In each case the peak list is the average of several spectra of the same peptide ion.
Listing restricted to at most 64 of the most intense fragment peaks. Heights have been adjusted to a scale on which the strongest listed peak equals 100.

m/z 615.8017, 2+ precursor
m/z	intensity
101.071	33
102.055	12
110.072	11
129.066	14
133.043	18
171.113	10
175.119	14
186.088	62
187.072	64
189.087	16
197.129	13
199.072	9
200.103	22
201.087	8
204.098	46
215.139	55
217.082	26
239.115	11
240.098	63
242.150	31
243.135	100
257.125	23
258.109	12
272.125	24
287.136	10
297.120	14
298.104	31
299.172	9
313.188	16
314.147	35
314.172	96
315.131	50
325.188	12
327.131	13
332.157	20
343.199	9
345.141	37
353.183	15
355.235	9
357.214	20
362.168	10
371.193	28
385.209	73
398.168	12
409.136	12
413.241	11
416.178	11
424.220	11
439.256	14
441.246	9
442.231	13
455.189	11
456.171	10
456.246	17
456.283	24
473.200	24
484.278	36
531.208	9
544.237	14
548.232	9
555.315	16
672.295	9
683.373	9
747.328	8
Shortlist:
1. LEAAVAQSEQQG [confident]
Mods: none | Molecular formula: C50H83N15O21 | Share of listed intensity explained: 66% | Backbone bonds with an ion: 8 of 11
Marked peaks: y(2) = 204.10 | y(3) = 332.16 | y(5) = 548.23 | y(7) = 747.33 | b(2) = 243.14 | b(3) = 314.17 | b(4) = 385.21 | b(5) = 484.28 | b(6) = 555.32 | b(7) = 683.37 | y(2)-H2O = 186.09 | y(2)-NH3 = 187.07 | y(3)-H2O = 314.15 | y(3)-NH3 = 315.13 | y(5)-NH3 = 531.21 | a(2) = 215.14 | a(4) = 357.21 | a(5) = 456.28 | int(AAV) = 242.15 | int(EAA) = 272.13 | int(AQS) = 287.14 | int(VAQ) = 299.17 | int(AAVA) = 313.19 | int(QSE-H2O) = 327.13 | int(QSE) = 345.14 | int(EAAV) = 371.19 | int(AQSE) = 416.18 | int(QSEQ) = 473.20 | imm Q = 101.07 | imm E = 102.06

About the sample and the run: Taxonomy: Homo sapiens. Fragmentation by HCD.